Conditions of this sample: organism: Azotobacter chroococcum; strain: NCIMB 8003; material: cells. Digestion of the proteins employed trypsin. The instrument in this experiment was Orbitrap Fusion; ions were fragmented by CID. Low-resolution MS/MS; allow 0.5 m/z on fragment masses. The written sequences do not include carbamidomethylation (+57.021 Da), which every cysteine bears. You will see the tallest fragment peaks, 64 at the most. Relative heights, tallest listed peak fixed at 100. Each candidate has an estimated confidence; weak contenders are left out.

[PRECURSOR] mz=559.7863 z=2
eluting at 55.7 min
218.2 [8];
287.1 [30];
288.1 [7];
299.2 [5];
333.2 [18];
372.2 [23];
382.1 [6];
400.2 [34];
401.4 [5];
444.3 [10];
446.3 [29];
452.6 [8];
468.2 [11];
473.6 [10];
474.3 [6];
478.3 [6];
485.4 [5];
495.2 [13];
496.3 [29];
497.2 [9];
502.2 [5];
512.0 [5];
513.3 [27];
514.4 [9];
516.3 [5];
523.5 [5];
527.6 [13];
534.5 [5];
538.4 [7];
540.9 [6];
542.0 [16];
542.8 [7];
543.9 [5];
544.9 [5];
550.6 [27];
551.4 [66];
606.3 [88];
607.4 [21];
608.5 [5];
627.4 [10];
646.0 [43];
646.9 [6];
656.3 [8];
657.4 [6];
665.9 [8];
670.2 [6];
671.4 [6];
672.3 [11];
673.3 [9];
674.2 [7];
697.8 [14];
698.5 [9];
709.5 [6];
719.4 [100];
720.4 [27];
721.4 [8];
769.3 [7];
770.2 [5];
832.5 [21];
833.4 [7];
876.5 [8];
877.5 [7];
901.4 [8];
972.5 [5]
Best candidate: DGNLLCLDAK
Chance of being right: 99%
Alternatives: nothing close
PTMs: only the fixed ones; Formula: C46H79N13O17S; Calculated mass: 1117.5438 Da; Error: +12.8 ppm; Share of listed intensity explained: 57%; Bonds covered: 7 of 9; Order not fixed by the main ion series: D1-N3
Explained peaks:
218.2 [8] y2+;
287.1 [30] b3+;
288.1 [7] ?;
299.2 [5] ?;
333.2 [18] y3+;
372.2 [23] a4+;
382.1 [6] b4-H2O+;
400.2 [34] b4+;
401.4 [5] b4+ isotope;
444.3 [10] ?;
446.3 [29] y4+;
452.6 [8] ?;
468.2 [11] ?;
473.6 [10] ?;
474.3 [6] ?;
478.3 [6] ?;
485.4 [5] ?;
495.2 [13] b5-H2O+;
496.3 [29] b5-NH3+;
497.2 [9] b5-NH3+ isotope;
502.2 [5] ?;
512.0 [5] ?;
513.3 [27] b5+;
514.4 [9] b5+ isotope;
516.3 [5] ?;
523.5 [5] ?;
527.6 [13] ?;
534.5 [5] ?;
538.4 [7] ?;
540.9 [6] ?;
542.0 [16] ?;
542.8 [7] ?;
543.9 [5] ?;
544.9 [5] ?;
550.6 [27] ?;
551.4 [66] ?;
606.3 [88] y5+;
607.4 [21] y5+ isotope;
608.5 [5] ?;
627.4 [10] ?;
646.0 [43] ?;
646.9 [6] ?;
656.3 [8] b6-NH3+;
657.4 [6] ?;
665.9 [8] ?;
670.2 [6] ?;
671.4 [6] ?;
672.3 [11] ?;
673.3 [9] b6+;
674.2 [7] ?;
697.8 [14] ?;
698.5 [9] ?;
709.5 [6] ?;
719.4 [100] y6+;
720.4 [27] y6+ isotope;
721.4 [8] ?;
769.3 [7] b7-NH3+;
770.2 [5] ?;
832.5 [21] y7+;
833.4 [7] y7+ isotope;
876.5 [8] ?;
877.5 [7] ?;
901.4 [8] b8+;
972.5 [5] b9+